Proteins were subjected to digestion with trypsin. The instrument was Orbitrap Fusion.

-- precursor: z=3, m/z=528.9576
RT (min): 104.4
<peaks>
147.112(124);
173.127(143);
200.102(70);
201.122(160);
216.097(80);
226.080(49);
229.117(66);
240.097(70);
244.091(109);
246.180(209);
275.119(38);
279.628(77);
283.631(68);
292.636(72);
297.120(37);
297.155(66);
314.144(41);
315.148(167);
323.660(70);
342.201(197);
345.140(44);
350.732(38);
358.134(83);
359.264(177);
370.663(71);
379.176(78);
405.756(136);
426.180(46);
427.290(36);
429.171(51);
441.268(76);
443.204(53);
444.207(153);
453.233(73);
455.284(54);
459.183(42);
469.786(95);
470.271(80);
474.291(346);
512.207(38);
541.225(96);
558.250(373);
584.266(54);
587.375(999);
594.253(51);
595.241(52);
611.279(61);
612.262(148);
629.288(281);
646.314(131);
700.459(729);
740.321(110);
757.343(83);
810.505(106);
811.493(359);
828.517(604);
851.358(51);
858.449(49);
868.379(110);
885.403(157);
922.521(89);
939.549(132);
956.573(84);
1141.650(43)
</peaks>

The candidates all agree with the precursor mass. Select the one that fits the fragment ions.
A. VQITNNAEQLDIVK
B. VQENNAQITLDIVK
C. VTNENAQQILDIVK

Answer: C (VTNENAQQILDIVK).

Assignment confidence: very high, 99%
Labelled peaks:
y1: 147.112
a2: 173.127
internal-AQ: 200.102
b2: 201.122
internal-TN: 216.097
internal-NE-H2O: 226.080
internal-LD: 229.117
internal-NE: 244.091
y2: 246.180
b3-H2O: 297.155
internal-NAQ: 314.144
internal-ILD: 342.201
internal-TNE: 345.140
y6++: 350.732
internal-NEN: 358.134
y3: 359.264
y7-H2O++: 405.756
internal-NENA: 429.171
internal-LDIV: 441.268
b4: 444.207
internal-ILDI: 455.284
internal-TNEN: 459.183
y8-H2O++: 469.786
y4: 474.291
b5-NH3: 541.225
b5: 558.250
y5: 587.375
b6-H2O: 611.279
b6-NH3: 612.262
b6: 629.288
y6: 700.459
b7-NH3: 740.321
b7: 757.343
y7-H2O: 810.505
y7-NH3: 811.493
y7: 828.517
b8-NH3: 868.379
b8: 885.403
y8-NH3: 939.549
y8: 956.573
y10: 1141.650